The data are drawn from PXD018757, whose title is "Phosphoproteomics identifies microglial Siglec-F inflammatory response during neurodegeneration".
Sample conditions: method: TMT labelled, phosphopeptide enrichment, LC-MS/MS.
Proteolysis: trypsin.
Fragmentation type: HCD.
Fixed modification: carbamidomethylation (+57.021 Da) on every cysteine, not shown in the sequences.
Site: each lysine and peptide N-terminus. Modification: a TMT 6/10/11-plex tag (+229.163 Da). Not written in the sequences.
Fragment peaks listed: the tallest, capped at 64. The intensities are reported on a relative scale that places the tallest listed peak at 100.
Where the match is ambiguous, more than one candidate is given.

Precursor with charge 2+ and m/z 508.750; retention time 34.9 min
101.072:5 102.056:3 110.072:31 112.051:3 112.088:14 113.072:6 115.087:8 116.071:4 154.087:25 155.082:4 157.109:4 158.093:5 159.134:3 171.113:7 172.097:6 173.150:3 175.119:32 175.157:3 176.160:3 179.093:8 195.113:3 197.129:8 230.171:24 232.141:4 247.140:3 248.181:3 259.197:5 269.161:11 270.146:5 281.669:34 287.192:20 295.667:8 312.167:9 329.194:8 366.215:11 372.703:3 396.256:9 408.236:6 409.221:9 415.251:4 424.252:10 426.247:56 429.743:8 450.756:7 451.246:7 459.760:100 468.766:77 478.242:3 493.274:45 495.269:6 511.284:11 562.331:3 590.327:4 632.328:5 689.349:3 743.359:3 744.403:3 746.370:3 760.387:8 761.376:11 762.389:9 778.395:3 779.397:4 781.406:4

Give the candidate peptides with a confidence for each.
GHS(ph)PPGR
How sure: 99%

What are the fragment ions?
110.07: Imm-H, 112.09: Imm-R-NH3, 155.08: internal PG, 157.11: y1-H2O, 158.09: y1-NH3, 175.12: y1, 195.11: internal PP, 230.17: cleaved tag, 232.14: y2, 259.20: a1, 287.19: b1, 295.67: b4-H3PO4++, 312.17: y3-NH3, 329.19: y3, 372.70: b6-H3PO4++, 396.26: a2, 408.24: y4-H2O, 409.22: y4-NH3, 424.25: b2, 426.25: y4, 459.76: p-H3PO4++, 493.27: b3-H3PO4, 495.27: y5-H3PO4, 590.33: b4-H3PO4, 632.33: y6-H3PO4, 744.40: b6-H3PO4